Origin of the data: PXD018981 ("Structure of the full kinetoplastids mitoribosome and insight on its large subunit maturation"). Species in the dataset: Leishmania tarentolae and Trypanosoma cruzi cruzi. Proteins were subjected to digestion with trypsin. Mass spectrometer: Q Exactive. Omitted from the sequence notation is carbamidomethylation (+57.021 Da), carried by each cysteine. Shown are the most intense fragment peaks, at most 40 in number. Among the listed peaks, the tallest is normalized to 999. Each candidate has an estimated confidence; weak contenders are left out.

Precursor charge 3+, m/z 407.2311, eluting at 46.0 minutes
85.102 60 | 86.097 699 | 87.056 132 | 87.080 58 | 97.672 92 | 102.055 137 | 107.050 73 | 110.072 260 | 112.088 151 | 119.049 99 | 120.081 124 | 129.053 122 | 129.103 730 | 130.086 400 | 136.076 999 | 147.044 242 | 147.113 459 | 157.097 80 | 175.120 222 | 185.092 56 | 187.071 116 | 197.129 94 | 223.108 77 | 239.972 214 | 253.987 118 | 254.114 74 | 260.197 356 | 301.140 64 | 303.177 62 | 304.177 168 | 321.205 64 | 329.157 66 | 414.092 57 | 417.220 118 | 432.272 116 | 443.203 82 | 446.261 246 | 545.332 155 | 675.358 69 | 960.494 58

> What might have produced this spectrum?
RFKNEVGEIK
Conf.: 0.99
Other contenders: nothing close

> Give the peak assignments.
147.11 y1, 260.20 y2, 446.26 y4, 545.33 y5, 304.18 b2, 432.27 b3, 675.36 b5, 960.49 b8, 129.10 y1-H2O, 130.09 y1-NH3, 86.10 L/I immonium, 87.06 N immonium, 102.06 E immonium, 112.09 R-NH3 immonium, 120.08 F immonium

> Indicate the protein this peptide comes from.
Large ribosomal subunit protein uL23m (LtaPh_2509400, A0A640KI00, Leishmania tarentolae), residues 208 to 217.